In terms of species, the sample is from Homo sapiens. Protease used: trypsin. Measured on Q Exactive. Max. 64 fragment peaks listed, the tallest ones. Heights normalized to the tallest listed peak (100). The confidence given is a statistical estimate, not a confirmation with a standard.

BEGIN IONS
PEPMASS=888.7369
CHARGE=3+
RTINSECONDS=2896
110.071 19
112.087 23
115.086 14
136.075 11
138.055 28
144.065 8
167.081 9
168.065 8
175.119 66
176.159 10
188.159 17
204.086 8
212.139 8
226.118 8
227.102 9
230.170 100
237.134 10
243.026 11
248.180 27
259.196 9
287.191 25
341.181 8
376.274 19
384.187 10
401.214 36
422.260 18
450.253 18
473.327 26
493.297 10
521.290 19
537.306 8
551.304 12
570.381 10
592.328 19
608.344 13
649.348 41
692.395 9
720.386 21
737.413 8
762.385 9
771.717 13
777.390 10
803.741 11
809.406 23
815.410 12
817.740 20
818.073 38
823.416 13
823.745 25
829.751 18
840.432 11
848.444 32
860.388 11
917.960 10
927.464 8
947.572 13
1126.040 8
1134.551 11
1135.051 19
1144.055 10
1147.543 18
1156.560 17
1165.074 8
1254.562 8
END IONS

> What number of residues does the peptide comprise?
The peptide has 21 residues.

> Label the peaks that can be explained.
230.17 = tag ion, 175.12 = y1, 649.35 = b5, 401.21 = y3, 848.44 = b7, 287.19 = b1, 112.09 = imm(R-NH3), 720.39 = b6, 521.29 = b3, 592.33 = b4, 422.26 = a2, 450.25 = b2, 551.30 = b9^2, 860.39 = y7-H3PO4, 136.08 = imm(Y), 493.30 = a3, 384.19 = y3-NH3, 692.40 = a6, 259.20 = a1

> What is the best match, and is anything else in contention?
{"(tmt)-GYAAGAQPRPS(ph)ANRENFS(ph)PER": "confident"}

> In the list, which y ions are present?
y1 and y3.